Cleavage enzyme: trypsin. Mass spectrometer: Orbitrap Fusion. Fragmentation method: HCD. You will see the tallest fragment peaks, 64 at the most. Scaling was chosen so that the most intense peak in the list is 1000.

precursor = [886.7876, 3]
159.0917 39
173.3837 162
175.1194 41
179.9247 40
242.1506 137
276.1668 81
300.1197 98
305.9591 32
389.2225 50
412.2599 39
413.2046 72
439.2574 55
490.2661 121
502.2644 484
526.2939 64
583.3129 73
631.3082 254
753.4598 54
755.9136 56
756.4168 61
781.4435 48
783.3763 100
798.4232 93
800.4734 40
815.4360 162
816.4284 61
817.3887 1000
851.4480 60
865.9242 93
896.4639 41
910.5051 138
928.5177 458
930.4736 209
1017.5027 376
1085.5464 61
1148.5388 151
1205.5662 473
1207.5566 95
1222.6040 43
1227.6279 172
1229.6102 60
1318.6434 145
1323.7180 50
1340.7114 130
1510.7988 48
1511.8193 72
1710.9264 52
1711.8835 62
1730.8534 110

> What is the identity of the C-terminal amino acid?
R, arginine.

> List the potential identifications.
IQFTPDLLPSDIIGMSIWEPETR - almost certain

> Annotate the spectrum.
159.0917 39 W immonium
173.3837 162 ?
175.1194 41 y1
179.9247 40 ?
242.1506 137 b2
276.1668 81 y2
300.1197 98 int(PSD)
305.9591 32 ?
389.2225 50 b3
412.2599 39 ?
413.2046 72 int(LPSD)
439.2574 55 int(PDLL)
490.2661 121 b4
502.2644 484 y4
526.2939 64 ?
583.3129 73 int(PSDIIG)
631.3082 254 y5
753.4598 54 ?
755.9136 56 ?
756.4168 61 ?
781.4435 48 ?
783.3763 100 ?
798.4232 93 ?
800.4734 40 ?
815.4360 162 b7
816.4284 61 ?
817.3887 1000 y6
851.4480 60 ?
865.9242 93 y15(2+)
896.4639 41 ?
910.5051 138 b8-18
928.5177 458 b8
930.4736 209 y7
1017.5027 376 y8
1085.5464 61 ?
1148.5388 151 y9
1205.5662 473 y10
1207.5566 95 ?
1222.6040 43 ?
1227.6279 172 b11
1229.6102 60 ?
1318.6434 145 y11
1323.7180 50 ?
1340.7114 130 b12
1510.7988 48 b14
1511.8193 72 ?
1710.9264 52 ?
1711.8835 62 b16-17
1730.8534 110 y15

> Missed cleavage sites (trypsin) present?
None.